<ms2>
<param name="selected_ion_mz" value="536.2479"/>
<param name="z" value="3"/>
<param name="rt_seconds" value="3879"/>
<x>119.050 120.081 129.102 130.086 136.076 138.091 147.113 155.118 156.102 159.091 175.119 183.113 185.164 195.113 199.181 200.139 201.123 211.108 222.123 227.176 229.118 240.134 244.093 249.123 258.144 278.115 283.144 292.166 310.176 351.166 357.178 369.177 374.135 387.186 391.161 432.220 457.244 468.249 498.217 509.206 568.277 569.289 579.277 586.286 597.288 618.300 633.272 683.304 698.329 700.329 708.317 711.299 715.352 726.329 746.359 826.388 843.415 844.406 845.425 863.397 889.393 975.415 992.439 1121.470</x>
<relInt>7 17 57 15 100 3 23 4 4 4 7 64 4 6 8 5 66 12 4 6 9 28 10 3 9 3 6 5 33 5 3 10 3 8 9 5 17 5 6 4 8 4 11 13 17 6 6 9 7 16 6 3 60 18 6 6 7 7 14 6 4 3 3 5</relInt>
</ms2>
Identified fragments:
* 136.076 = Imm-Y
* 201.123 = a2
* 129.102 = y1-H2O
* 310.176 = y2
* 240.134 = int. EK-H2O
* 147.113 = y1
* 726.329 = b6-H2O
* 597.288 = b5-H2O
* 120.081 = Imm-F
* 457.244 = y3
* 700.329 = y5
* 130.086 = y1-NH3
* 586.286 = y4
* 211.108 = b2-H2O
* 369.177 = int. EKE-H2O
* 244.093 = int. NE
* 683.304 = y5-NH3
* 229.118 = b2
* 391.161 = int. NEF
* 258.144 = int. EK
* 387.186 = int. EKE
* 568.277 = y4-H2O
* 863.397 = y6
* 468.249 = b4-H2O
* 1121.470 = y8
* 292.166 = y2-H2O
* 889.393 = b7-H2O
* 992.439 = y7
* 975.415 = y7-NH3
* 278.115 = int. YN
Potential peptides:
1) EVEKEEYNEFYK (0.99)
PTMs: none
Precursor mass error: +1.2 ppm
Intensity explained: 64%
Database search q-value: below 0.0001
Observed mass: 1605.722 Da
Likely interfering peptide: DIQPWQER (2+, m/z 536.26): y1 175.119, b3 357.178, y3 432.220, y4 618.300, y5 715.352, y6 843.415

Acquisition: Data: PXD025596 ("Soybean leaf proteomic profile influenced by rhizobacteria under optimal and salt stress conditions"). Derived from Glycine max. Sample details: material: leaf; setting: growth chamber, vermiculite; time: 28 days after planting. Proteolysis: trypsin. Instrument of acquisition: Q Exactive HF.